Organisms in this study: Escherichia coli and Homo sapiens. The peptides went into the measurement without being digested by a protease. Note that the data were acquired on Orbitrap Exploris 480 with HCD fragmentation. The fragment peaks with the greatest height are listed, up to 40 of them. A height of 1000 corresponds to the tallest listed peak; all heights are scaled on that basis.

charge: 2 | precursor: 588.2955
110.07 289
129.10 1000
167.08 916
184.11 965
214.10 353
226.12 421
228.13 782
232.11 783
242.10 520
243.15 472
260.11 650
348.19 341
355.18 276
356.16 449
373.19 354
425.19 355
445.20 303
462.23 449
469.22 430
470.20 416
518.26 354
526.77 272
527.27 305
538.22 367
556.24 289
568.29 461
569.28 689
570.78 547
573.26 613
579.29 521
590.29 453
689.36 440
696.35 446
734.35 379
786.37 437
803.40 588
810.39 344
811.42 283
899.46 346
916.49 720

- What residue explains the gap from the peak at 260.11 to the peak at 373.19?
  It works out to 113.08, which fits leucine or isoleucine (L/I) (residue mass 113.08).

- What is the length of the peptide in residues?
  Length: 10 residues.

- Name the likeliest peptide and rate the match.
  QMLNVQNKNS
Confidence: 99%

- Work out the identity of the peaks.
  228.13: internal-LN; 232.11: a2; 242.10: b2-H2O; 243.15: internal-NK; 260.11: b2; 348.19: y3; 355.18: b3-H2O; 356.16: b3-NH3; 373.19: b3; 445.20: y4-NH3; 462.23: y4; 469.22: b4-H2O; 470.20: b4-NH3; 526.77: b9-H2O++; 527.27: b9-H2O++ isotope; 568.29: b5-H2O; 569.28: b5-NH3; 573.26: y5-NH3; 579.29: prec-H2O++; 590.29: y5; 689.36: y6; 696.35: b6-H2O; 786.37: y7-NH3; 803.40: y7; 810.39: b7-H2O; 899.46: y8-NH3; 916.49: y8

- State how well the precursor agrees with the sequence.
  The calculated value is m/z 588.2955, and the resulting error is 0.0 ppm.

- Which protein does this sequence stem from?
  Tubulin beta-4B chain (TUBB4B, P68371, Homo sapiens), residues 329 to 338 (not unique: other genes encoding it, 3).